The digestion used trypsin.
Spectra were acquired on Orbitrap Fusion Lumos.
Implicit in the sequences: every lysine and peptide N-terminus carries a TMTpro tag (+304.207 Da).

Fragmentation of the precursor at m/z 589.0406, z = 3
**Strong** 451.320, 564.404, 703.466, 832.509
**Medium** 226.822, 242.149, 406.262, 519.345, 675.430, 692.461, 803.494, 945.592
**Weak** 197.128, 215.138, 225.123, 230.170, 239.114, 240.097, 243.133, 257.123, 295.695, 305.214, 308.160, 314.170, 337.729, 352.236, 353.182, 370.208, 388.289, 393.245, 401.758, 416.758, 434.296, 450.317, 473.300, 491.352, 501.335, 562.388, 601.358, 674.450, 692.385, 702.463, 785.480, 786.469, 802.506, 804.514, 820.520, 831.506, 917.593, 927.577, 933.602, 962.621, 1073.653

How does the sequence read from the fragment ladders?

The 3+ precursor at m/z 589.0406 corresponds to a neutral mass of 1764.100 Da.

y series, read from the C-terminus, beginning at water plus a proton (19.018):
y1 451.320: +432.302 = K(+304.21)
y2 564.404: +113.084 = L/I
y3 692.461: +128.057 = Q
y4 820.520: +128.059 = Q
y5 933.602: +113.082 = L/I
Last y ion to whole peptide (MH+): 831.51 = a stretch of undetermined residues

b ladder (N-terminus first), start = proton (1.007):
b1 406.262: +405.255 = T with the terminal +304.21
b2 519.345: +113.083 = L/I
b4 703.466: +184.121 = a gap (could be A + L/I, in either order)
b5 832.509: +129.043 = E
b6 945.592: +113.083 = L/I
b7 1073.653: +128.061 = Q
Between the last b ion and the whole peptide (MH+ - H2O): 673.44 = a stretch of undetermined residues

From these steps alone: TL<gap 184.121>ELQQLK. Any L could be I.

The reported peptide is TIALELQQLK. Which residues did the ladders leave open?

184.121: AL, 184.121 by calculation
The whole peptide comes to 1764.101 Da, against 1764.100 measured.

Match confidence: 0.99
Ions assigned: y1 451.320, y2 564.404, y3 692.461, y4 820.520, y5 933.602, b1 406.262, b2 519.345, b4 703.466, b5 832.509, b6 945.592, b7 1073.653, y1-NH3 434.296, y3-H2O 674.450, y3-NH3 675.430, y4-H2O 802.506, y4-NH3 803.494, b2-H2O 501.335, b6-H2O 927.577, a2 491.352, a3 562.388, a5 804.514, a6 917.593, LE-CO internal 215.138, LE-H2O internal 225.123, LQ internal 242.149, LE internal 243.133, QQ internal 257.123, ALE internal 314.170, LQQ internal 370.208, cleaved tag 305.214